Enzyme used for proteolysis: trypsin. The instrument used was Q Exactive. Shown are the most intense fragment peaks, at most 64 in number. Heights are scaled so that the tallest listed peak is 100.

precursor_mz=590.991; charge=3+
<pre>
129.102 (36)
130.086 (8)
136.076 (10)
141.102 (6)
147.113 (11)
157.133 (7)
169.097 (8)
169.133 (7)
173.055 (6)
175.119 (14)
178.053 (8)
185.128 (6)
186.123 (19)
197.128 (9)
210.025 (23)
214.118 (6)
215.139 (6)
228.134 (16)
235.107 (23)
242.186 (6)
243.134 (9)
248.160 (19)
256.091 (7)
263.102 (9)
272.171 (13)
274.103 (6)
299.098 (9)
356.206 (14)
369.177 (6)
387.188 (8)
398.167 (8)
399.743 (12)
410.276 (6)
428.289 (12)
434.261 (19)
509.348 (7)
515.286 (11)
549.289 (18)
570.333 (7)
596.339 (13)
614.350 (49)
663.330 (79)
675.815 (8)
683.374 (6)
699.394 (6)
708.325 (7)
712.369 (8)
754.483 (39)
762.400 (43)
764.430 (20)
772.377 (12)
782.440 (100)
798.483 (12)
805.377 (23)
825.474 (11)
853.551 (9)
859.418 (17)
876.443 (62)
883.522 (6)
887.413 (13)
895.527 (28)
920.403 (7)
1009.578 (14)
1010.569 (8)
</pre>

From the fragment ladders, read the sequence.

Precursor m/z 590.991 at 3+ works out to 1769.951 Da neutral mass.

Reading from the C-terminal end, the y series starts at water plus a proton (19.018):
y1 147.113: +128.095 = K
y2 248.160: +101.047 = T
y4 434.261: +186.101 = maybe S + V; order not shown
y5 549.289: +115.028 = D
y6 663.330: +114.041 = N
y7 762.400: +99.070 = V
y8 876.443: +114.043 = N
How far from the last y ion to MH+? 894.52 = a gap that this step does not resolve

The b-ion series, read from the N-terminus, with a start of 1.007 (one proton):
b2 173.055: +172.048 = maybe D + G; order not shown
b3 274.103: +101.048 = T
b4 387.188: +113.085 = L/I
b5 515.286: +128.098 = K
b6 614.350: +99.064 = V
b8 782.440: +168.090 = maybe A + P; order not shown
b9 895.527: +113.087 = L/I

Putting the steps together: [gap 172.048]TLKV[gap 168.090]LNVND[gap 186.101]TK. This is not a full sequence. Each L may be isoleucine.

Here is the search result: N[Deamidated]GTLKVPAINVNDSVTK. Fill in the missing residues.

172.048 Da is N[Deamidated]G, whose residues add up to 172.048.
168.090 Da is PA, whose residues add up to 168.090.
186.101 Da is SV, whose residues add up to 186.100.
Peptide mass: 1769.952 Da (calculated).

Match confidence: almost certain
Fragment annotation:
y1-H2O	129.102
y1-NH3	130.086
internal PA-CO	141.102
y1	147.113
internal AI-CO	157.133
internal PA	169.097
internal VP-CO	169.133
b2	173.055
internal AI	185.128
internal NV-CO	186.123
internal VP	197.128
internal NV	214.118
internal TL	215.139
internal IN	228.134
internal LK	242.186
y2	248.160
b3-H2O	256.091
b3	274.103
b7++	356.206
b4-H2O	369.177
b4	387.188
y4	434.261
b5	515.286
y5	549.289
b6-H2O	596.339
b6	614.350
y6	663.330
y7	762.400
b8-H2O	764.430
b8	782.440
y8-NH3	859.418
y8	876.443
b9	895.527